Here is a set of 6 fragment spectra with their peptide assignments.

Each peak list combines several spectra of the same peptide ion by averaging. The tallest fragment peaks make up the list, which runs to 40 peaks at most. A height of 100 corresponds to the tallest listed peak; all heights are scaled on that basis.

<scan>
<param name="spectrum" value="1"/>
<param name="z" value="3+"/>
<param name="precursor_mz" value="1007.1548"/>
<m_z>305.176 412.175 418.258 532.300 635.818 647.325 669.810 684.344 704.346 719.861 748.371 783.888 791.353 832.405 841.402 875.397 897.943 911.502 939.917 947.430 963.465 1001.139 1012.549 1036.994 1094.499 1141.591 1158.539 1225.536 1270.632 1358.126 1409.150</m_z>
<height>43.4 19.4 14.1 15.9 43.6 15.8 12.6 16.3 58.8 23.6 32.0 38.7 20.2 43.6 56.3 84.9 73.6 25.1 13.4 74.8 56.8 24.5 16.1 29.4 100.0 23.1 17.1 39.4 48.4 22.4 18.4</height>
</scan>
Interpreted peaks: 305.18: y3+ | 418.26: y4+ | 532.30: y5+ | 647.33: y6+ | 704.35: y7+ | 832.41: y8+ | 947.43: y9+ | 1094.50: y10+ | 1225.54: y11+ | 669.81: y12++ | 791.35: y15++ | 875.40: y17++ | 939.92: y18++ | 911.50: b8+ | 1012.55: b9+ | 1141.59: b10+ | 1270.63: b11+ | 635.82: b11++ | 684.34: b12++ | 719.86: b13++ | 748.37: b14++ | 783.89: b15++ | 841.40: b16++ | 897.94: b17++ | 963.47: b18++ | 1036.99: b19++ | 1158.54: b21++ | 1358.13: b25++ | 1001.14: precursor-H2O+++ | 412.18: PAGAD internal
Best candidate: TIVRPC(+57.02)ALTEEPAGADLMFDQGDNITGK 0.99

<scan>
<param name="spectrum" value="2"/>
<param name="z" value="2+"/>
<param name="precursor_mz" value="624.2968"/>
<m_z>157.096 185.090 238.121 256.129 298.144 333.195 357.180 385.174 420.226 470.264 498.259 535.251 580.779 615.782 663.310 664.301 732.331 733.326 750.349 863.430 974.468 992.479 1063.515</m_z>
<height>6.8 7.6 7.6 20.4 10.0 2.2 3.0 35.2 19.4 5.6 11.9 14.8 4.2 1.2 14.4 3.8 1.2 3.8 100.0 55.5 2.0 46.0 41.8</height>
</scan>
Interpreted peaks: 333.20: y3+ | 420.23: y4+ | 535.25: y5+ | 663.31: y6+ | 750.35: y7+ | 863.43: y8+ | 992.48: y9+ | 1063.52: y10+ | 580.78: y11++ | 185.09: b2+ | 256.13: b3+ | 385.17: b4+ | 498.26: b5+ | 732.33: y7-H2O+ | 733.33: y7-NH3+ | 974.47: y9-H2O+ | 238.12: b3-H2O+ | 157.10: a2+ | 357.18: a4+ | 470.26: a5+ | 615.78: precursor-NH3++ | 298.14: PAE internal
Best candidate: SPAEISQDSSAR 0.99

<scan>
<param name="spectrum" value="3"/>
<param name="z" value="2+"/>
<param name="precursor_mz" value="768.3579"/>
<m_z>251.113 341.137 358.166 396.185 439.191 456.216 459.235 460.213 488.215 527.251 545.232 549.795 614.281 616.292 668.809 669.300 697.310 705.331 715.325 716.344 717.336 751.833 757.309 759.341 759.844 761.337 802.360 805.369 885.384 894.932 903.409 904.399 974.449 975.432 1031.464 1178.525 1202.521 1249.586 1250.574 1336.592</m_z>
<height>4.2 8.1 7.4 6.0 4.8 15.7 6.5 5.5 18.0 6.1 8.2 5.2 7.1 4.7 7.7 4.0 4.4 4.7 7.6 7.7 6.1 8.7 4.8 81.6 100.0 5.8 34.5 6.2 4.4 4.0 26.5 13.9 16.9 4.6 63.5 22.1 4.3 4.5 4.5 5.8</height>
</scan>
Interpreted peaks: 456.22: y4+ | 527.25: y5+ | 614.28: y6+ | 715.33: y7+ | 802.36: y8+ | 903.41: y9+ | 974.45: y10+ | 1031.46: y11+ | 1178.53: y12+ | 1249.59: y13+ | 1336.59: y14+ | 668.81: y14++ | 358.17: b4+ | 439.19: y4-NH3+ | 697.31: y7-H2O+ | 885.38: y9-H2O+ | 616.29: y13-H2O++ | 341.14: b4-NH3+ | 488.22: b5-NH3+ | 545.23: b6-NH3+ | 716.34: b8-H2O+ | 904.40: b10-H2O+ | 759.34: precursor-H2O++ | 759.84: precursor-NH3++ | 669.30: y14++ 13C | 717.34: b8-H2O+ 13C | 1250.57: y13+ 13C
Best candidate: QASAFGATSTSAHGDK 0.99

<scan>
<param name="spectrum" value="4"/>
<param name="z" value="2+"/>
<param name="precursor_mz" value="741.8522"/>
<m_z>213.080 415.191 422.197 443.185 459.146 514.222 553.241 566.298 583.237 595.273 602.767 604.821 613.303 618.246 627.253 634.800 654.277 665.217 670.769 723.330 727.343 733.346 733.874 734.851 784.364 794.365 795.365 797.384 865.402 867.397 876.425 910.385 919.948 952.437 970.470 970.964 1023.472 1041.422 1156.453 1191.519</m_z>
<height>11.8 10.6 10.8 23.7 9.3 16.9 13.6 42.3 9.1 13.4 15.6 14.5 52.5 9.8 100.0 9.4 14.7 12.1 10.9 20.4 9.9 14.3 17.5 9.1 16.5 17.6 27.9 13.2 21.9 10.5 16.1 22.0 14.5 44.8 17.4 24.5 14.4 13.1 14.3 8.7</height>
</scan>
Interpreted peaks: 595.27: y5+ | 723.33: y6+ | 794.37: y7+ | 865.40: y8+ | 952.44: y9+ | 1023.47: y10+ | 443.19: b4-NH3+ | 514.22: b5-NH3+
Best candidate: QSPFASAAQEAGYR 0.90

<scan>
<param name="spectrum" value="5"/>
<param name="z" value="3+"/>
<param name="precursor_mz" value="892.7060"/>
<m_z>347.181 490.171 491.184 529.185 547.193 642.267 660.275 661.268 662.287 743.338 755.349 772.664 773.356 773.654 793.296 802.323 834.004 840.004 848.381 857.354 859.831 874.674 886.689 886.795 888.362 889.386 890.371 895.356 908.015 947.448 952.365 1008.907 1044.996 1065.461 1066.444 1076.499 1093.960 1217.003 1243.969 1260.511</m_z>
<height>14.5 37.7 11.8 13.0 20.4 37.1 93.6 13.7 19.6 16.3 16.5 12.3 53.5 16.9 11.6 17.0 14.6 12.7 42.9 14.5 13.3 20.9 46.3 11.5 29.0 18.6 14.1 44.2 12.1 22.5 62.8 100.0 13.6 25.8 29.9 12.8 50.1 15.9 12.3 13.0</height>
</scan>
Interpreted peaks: 793.30: y7+ | 952.37: y17++ | 1008.91: y18++ | 1065.46: y19++ | 1093.96: y20++ | 840.00: y23+++ | 490.17: b5+ | 547.19: b6+ | 660.28: b7+ | 773.36: b8+ | 529.19: b6-H2O+ | 642.27: b7-H2O+ | 755.35: b8-H2O+ | 886.69: precursor-H2O+++ | 661.27: b7+ 13C
Best candidate: SASDEGLLDADPMESIDHEMDGADR 0.90

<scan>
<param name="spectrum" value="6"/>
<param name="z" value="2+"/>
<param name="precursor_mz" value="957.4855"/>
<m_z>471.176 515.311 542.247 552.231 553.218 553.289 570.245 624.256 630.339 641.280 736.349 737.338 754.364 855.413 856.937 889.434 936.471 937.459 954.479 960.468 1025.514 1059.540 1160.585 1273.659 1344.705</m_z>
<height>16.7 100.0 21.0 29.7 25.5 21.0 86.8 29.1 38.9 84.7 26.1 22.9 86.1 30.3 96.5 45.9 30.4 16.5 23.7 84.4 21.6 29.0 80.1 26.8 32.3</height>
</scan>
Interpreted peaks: 515.31: y5+ | 630.34: y6+ | 889.43: y8+ | 960.47: y9+ | 1059.54: y10+ | 1160.59: y11+ | 1273.66: y12+ | 1344.71: y13+ | 856.94: y17++ | 471.18: b5+ | 570.25: b6+ | 641.28: b7+ | 754.36: b8+ | 855.41: b9+ | 954.48: b10+ | 1025.51: b11+ | 552.23: b6-H2O+ | 553.22: b6-NH3+ | 624.26: b7-NH3+ | 736.35: b8-H2O+ | 737.34: b8-NH3+ | 936.47: b10-H2O+ | 937.46: b10-NH3+ | 542.25: a6+ | 553.29: PDGVAI internal
Best candidate: SNPDGVAITVAC(+57.02)VDPGTLK 0.99

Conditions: organism=Zea mays. Fragmentation was done with CID.